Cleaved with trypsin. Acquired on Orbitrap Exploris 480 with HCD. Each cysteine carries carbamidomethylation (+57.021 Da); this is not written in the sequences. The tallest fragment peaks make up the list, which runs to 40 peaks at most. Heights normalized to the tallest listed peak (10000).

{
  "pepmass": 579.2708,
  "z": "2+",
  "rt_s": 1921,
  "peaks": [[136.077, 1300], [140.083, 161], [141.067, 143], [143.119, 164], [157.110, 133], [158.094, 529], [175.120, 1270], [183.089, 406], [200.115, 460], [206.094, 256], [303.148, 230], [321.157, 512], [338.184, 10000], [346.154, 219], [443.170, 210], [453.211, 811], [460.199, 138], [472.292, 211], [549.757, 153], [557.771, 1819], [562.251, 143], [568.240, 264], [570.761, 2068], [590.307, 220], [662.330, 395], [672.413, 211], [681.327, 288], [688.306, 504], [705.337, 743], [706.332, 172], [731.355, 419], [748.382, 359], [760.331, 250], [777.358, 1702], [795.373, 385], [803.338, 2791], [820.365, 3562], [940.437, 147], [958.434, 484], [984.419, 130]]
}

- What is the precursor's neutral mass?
  Computed: 1156.527 Da. Method: (m/z − 1.00728) × 2.

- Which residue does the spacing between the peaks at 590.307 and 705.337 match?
  The residue matching the gap of 115.030 is aspartate (D), residue mass 115.027.

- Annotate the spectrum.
  175.12 y1 | 338.18 y2 | 453.21 y3 | 568.24 y4 | 681.33 y5 | 795.37 y6 | 958.43 y7 | 200.12 b1 | 590.31 b4 | 705.34 b5 | 820.37 b6 | 157.11 y1-H2O | 158.09 y1-NH3 | 321.16 y2-NH3 | 777.36 y6-H2O | 346.15 b2-NH3 | 460.20 b3-NH3 | 688.31 b5-NH3 | 803.34 b6-NH3 | 570.76 p-NH3^2 | 136.08 Y immonium

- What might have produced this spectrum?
  (carb)-RYNLDDYR, probability 90%

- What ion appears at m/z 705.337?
  Peak at m/z 705.337, assigned b5: the first 5 residues (RYNLD), charge 1+.

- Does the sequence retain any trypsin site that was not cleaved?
  The chain stayed uncut after R1, which makes 1.

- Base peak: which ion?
  The ion observed at m/z 338.184 is y2. It represents the last 2 residues (YR), charge 1+.

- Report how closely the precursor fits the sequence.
  Theoretical m/z = 579.2703, thus error = +0.8 ppm.